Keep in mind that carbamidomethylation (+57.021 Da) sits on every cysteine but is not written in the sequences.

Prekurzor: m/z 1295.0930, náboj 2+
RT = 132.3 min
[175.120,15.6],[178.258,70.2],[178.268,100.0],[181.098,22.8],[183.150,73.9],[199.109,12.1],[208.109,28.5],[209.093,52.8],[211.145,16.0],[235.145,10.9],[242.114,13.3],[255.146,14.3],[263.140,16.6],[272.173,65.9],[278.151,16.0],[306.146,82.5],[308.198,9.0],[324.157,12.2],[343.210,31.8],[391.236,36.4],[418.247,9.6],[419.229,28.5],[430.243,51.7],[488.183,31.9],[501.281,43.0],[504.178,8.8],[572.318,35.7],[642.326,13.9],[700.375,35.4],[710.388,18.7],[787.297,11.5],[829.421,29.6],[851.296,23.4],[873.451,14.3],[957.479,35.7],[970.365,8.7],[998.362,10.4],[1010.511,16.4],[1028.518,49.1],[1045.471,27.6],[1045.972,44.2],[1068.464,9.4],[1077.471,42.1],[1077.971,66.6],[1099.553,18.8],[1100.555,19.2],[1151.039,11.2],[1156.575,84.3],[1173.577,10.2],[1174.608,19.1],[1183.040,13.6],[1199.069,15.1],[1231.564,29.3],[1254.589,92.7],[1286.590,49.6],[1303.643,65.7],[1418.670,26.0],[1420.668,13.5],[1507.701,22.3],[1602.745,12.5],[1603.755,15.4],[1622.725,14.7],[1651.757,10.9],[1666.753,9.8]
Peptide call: QPPLPSGMDTM(+15.99)DFGAAQEQAASAPR
Chance of being right: 85%
Alternative assignments: QPPLPSGM(+15.99)DTMDFGAAQEQAASAPR, probability 10%
The doubt is over which residue is modified.
Monoisotopic mass: 2588.1635 Da | Intensity explained: 64% | Bond coverage: 16 of 24 | Neutral mass: 2588.171 Da
Identified fragments (best match): {"1156.58": "y12", "306.15": "b3-NH3", "183.15": "internal-PL-CO", "1077.97": "y21++ M+1", "272.17": "y2", "1303.64": "y13", "209.09": "b2-NH3", "430.24": "y4", "1286.59": "p-NH3++", "1028.52": "y10", "1045.97": "y21-CH4SO++ M+1", "501.28": "y5", "1077.47": "y21++", "957.48": "y9", "572.32": "y6", "700.38": "y7", "488.18": "internal-PSGMD", "343.21": "y3", "829.42": "y8", "419.23": "b4-NH3", "208.11": "b2-H2O", "1045.47": "y21-CH4SO++", "1418.67": "y14", "1100.56": "y11 M+1", "1099.55": "y11", "1010.51": "y10-H2O", "211.15": "internal-PL", "175.12": "y1", "255.15": "y2-NH3", "242.11": "internal-PSG", "1666.75": "y16", "418.25": "b4-H2O", "1068.46": "y21-H2O++", "308.20": "internal-PPL"}

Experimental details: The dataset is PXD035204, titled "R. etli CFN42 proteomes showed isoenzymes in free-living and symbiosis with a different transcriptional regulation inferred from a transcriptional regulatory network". The biological material was derived from Rhizobium etli CFN 42. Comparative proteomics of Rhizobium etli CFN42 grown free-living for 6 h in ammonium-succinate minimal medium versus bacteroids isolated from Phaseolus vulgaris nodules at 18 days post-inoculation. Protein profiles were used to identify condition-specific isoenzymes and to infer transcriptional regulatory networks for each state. The sample was digested using trypsin. For these measurements the instrument was LTQ and fragmentation was done by HCD.